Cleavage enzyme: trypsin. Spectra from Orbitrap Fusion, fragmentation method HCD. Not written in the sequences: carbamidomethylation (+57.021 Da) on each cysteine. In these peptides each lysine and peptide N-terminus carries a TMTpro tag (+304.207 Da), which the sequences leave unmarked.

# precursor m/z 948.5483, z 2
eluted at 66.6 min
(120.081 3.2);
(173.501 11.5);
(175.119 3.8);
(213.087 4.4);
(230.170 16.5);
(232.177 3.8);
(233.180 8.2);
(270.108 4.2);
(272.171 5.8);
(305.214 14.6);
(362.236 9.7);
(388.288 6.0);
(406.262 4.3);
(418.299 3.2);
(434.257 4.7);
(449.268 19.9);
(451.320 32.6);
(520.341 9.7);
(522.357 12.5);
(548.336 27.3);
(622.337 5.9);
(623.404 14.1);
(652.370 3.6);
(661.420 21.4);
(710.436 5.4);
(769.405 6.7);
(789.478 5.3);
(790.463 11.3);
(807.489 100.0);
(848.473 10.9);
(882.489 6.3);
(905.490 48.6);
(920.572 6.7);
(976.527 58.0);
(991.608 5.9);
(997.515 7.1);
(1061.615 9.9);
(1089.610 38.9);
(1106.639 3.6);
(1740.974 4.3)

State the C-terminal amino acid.
K, lysine.

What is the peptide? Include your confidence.
GSVLEDAIPSTAK
Match confidence: very strong, 99%
Close rivals: none

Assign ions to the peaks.
451.320 is y1, 522.357 is y2, 623.404 is y3, 710.436 is y4, 807.489 is y5, 920.572 is y6, 991.608 is y7, 1106.639 is y8, 362.236 is b1, 449.268 is b2, 548.336 is b3, 661.420 is b4, 790.463 is b5, 905.490 is b6, 976.527 is b7, 1089.610 is b8, 789.478 is y5-H2O, 520.341 is a3, 1061.615 is a8, 305.214 is tag ion

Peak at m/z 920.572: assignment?
The peak at m/z 920.572 comes from y6, that is, the last 6 residues (IPSTAK), charge 1+.

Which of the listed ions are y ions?
y1, y2, y3, y4, y5, y6, y7 and y8.

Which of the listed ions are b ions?
b1, b2, b3, b4, b5, b6, b7 and b8.